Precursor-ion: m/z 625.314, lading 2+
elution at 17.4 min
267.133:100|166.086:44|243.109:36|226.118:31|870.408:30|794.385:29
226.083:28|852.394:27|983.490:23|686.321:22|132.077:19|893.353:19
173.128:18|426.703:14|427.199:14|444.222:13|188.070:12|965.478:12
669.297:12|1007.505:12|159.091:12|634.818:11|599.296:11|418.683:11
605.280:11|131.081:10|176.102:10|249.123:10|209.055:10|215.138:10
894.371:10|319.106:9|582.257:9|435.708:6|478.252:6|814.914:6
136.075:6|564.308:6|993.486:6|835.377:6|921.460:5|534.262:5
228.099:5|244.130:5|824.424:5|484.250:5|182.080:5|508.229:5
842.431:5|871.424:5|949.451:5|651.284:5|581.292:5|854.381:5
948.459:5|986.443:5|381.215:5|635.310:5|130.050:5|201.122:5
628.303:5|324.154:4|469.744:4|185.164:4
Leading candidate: NQNGK(+57.02)SPSITF
Confidence in the match: likely
Labelled peaks: 267.133 is y2; 166.086 is y1; 243.109 is b2; 870.408 is b8; 226.083 is b2-NH3; 852.394 is b8-H2O; 983.490 is b9; 686.321 is b6; 173.128 is internal-SI-CO; 426.703 is b8-H2O++; 427.199 is b8-NH3++; 444.222 is internal-NGK(+57.02)S; 965.478 is b9-H2O; 669.297 is b6-NH3; 1007.505 is y9; 599.296 is b5; 249.123 is y2-H2O; 215.138 is internal-IT; 582.257 is b5-NH3; 435.708 is b8++; 564.308 is y5; 534.262 is b10-NH3++; 201.122 is internal-SI

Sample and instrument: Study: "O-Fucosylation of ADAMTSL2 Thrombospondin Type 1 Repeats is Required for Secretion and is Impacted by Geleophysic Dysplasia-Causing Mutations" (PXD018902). Derived from Mus musculus. Sample conditions: strain: HEK293T (expression host); material: purified recombinant ADAMTSL2-Myc-6xHis protein. Digestion was done with chymotrypsin. The measurements used Q Exactive as the mass spectrometer and HCD for fragmentation.